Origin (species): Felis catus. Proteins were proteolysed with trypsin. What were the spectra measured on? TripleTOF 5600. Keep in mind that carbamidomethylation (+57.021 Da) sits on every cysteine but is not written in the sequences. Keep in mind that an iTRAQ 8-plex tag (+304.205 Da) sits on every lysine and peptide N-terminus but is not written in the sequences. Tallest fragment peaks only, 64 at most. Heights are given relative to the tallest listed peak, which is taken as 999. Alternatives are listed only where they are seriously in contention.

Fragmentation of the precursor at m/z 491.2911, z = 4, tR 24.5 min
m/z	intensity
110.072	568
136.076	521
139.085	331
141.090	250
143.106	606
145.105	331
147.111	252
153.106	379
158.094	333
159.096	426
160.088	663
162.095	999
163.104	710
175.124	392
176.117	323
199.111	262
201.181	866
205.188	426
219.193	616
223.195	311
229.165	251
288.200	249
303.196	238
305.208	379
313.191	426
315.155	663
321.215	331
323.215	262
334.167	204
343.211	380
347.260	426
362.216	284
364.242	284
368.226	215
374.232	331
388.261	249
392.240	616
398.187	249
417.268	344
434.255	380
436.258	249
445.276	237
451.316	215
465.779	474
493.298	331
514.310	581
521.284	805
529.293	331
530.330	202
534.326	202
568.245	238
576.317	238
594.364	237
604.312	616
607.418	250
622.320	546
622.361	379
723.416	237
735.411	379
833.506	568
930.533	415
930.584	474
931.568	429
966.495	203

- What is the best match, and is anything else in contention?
  SETILSPPPEKR
Assignment confidence: 99%

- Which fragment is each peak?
  y1-NH3+ at 158.094, whole tag at 305.208, y6+++ at 343.211, a1+ at 364.242, b1+ at 392.240, y4++ at 417.268, y5++ at 465.779, a2+ at 493.298, y6++ at 514.310, b2+ at 521.284, b3-H2O+ at 604.312, y2+ at 607.418, b3+ at 622.320, b4+ at 735.411, y4+ at 833.506, y5+ at 930.584

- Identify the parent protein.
  Core histone macro-H2A (MACROH2A2, A0ABI7YTS1), residues 124 to 135.

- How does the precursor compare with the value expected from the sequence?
  The theoretical m/z is 491.2925, which gives an error of -2.8 ppm.

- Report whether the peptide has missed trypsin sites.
  1, C-terminal to K11.

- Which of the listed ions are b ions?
  b1, b2, b3 and b4.